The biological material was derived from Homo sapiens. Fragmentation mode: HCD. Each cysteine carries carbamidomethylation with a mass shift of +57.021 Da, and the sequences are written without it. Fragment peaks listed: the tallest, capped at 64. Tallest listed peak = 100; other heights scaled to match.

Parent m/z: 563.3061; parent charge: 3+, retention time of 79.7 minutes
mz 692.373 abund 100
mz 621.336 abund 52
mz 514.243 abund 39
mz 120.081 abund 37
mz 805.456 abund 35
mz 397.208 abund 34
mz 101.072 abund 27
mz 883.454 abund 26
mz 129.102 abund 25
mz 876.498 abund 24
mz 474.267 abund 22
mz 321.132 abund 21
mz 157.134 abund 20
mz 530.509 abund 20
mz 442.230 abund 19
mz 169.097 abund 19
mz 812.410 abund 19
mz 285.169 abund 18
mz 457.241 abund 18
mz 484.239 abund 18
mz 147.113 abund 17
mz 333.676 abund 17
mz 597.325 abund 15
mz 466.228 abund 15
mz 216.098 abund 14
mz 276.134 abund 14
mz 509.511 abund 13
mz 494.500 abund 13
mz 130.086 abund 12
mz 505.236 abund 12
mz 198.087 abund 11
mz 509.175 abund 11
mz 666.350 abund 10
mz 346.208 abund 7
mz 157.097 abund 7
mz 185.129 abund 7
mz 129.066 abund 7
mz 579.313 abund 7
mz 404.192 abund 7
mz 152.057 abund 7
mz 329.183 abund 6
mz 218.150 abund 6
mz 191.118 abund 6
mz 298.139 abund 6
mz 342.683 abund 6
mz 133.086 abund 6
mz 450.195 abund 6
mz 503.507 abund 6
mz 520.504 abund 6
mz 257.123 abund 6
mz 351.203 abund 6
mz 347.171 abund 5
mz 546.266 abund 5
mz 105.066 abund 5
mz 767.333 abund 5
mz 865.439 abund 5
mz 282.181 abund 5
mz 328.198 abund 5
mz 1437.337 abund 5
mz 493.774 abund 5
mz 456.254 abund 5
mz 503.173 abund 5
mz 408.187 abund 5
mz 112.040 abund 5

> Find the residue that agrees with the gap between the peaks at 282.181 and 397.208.
Delta = 115.027; match: aspartate (D) (residue mass 115.027).

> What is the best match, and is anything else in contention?
PALDSLSQAIAFQQAK
Reliability: 99%

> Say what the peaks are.
101.072 -> imm. Q, 120.081 -> imm. F, 129.102 -> y1-18, 130.086 -> y1-17, 147.113 -> y1, 157.134 -> internal AL-28, 169.097 -> b2, 185.129 -> internal AL, 198.087 -> internal SQ-18, 216.098 -> internal SQ, 218.150 -> y2, 257.123 -> internal QQ, 276.134 -> internal FQ, 282.181 -> b3, 328.198 -> y3-18, 329.183 -> y3-17, 346.208 -> y3, 347.171 -> internal AFQ, 397.208 -> b4, 404.192 -> internal FQQ, 456.254 -> y4-18, 457.241 -> y4-17, 466.228 -> b5-18, 474.267 -> y4, 484.239 -> b5, 579.313 -> b6-18, 597.325 -> b6, 621.336 -> y5, 666.350 -> b7-18, 692.373 -> y6, 805.456 -> y7, 812.410 -> b8, 865.439 -> b9-18, 876.498 -> y8, 883.454 -> b9

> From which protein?
Zinc finger CCHC-type and RNA-binding motif-containing protein 1 (ZCRB1, Q8TBF4), residues 162 to 177.